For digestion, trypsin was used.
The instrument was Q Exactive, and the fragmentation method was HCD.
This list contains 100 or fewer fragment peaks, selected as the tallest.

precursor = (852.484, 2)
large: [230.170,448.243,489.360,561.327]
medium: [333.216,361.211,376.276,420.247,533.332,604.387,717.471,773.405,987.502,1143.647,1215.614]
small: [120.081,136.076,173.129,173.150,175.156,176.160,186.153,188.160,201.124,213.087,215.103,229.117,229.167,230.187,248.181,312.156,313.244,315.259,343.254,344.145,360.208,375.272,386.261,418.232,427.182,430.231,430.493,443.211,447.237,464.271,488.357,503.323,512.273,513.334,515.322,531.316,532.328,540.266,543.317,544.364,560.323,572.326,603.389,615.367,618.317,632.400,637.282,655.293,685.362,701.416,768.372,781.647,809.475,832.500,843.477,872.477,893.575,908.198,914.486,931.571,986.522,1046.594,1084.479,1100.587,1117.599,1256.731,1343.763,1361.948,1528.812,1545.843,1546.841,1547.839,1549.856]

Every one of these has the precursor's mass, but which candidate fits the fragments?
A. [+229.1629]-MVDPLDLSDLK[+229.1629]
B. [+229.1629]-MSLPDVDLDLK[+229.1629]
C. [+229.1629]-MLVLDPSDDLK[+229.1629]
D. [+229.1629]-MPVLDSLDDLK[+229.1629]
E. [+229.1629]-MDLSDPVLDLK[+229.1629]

The answer is B. b and y ions matched in the spectrum: 7 for A, 19 for B, 7 for C, 9 for D and 9 for E.

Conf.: 0.99
Peak labels: {"230.170": "cleaved tag", "448.243": "b2", "489.360": "y2", "561.327": "b3", "1143.647": "y8", "376.276": "y1", "773.405": "b5", "361.211": "b1", "533.332": "a3", "717.471": "y4", "987.502": "b7", "333.216": "a1", "1215.614": "b9", "420.247": "a2", "604.387": "y3", "931.571": "y6", "427.182": "internal-PDVD", "832.500": "y5", "430.231": "b2-H2O", "543.317": "b3-H2O", "213.087": "internal-PD", "655.293": "internal-PDVDLD", "1343.763": "y10", "872.477": "b6", "1046.594": "y7", "1256.731": "y9", "312.156": "internal-PDV", "843.477": "precursor-H2O^2", "344.145": "internal-DLD", "540.266": "internal-PDVDL", "229.117": "internal-DL", "1100.587": "b8", "572.326": "y8^2", "201.124": "internal-SL", "173.129": "internal-SL-CO", "215.103": "internal-DV", "443.211": "internal-DVDL"}